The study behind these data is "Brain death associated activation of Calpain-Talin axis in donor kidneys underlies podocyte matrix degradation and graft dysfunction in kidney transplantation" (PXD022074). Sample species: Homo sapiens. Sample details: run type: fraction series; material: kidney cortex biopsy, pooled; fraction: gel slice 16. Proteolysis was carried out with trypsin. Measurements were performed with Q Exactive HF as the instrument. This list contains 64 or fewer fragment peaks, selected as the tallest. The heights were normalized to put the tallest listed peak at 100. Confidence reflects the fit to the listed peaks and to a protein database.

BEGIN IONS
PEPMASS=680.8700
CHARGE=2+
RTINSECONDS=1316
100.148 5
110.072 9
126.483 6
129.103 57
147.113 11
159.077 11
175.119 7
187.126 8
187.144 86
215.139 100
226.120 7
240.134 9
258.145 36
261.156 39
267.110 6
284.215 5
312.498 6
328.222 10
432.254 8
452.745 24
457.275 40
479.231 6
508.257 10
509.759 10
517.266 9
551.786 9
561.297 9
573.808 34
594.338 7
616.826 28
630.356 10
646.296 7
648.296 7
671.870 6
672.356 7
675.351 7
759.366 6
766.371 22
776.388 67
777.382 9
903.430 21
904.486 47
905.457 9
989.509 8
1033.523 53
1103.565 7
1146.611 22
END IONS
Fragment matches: 147.113 = y1 +K, 432.254 = y3 +ER, 561.297 = y4 +E, 675.351 = y5 +N, 776.388 = y6 +T, 904.486 = y7 +K, 452.745 = y7++, 1033.523 = y8 +E, 517.266 = y8++, 1146.611 = y9 +I, 573.808 = y9++, 630.356 = y10++ +L, 215.139 = b2 +TL, 328.222 = b3 +I, 129.103 = y1-H2O, 759.366 = y6-NH3, 508.257 = y8-H2O++, 187.144 = a2, 671.870 = parent-H2O++, 672.356 = parent-NH3++, 240.134 = int(EK-H2O), 258.145 = int(EK)
Suggested sequence: TLIEKTNEERK
Probability correct: 0.90
Modifications: none | Molecular formula: C57H101N17O21 | Monoisotopic mass: 1359.7358 Da | Precursor error: -7.6 ppm | Share of listed intensity explained: 68% | Backbone bonds with an ion: 9 of 10 | Protein match: Clusterin (CLU, P10909) | Protein positions: 58-68 | Measured neutral mass: 1359.725 Da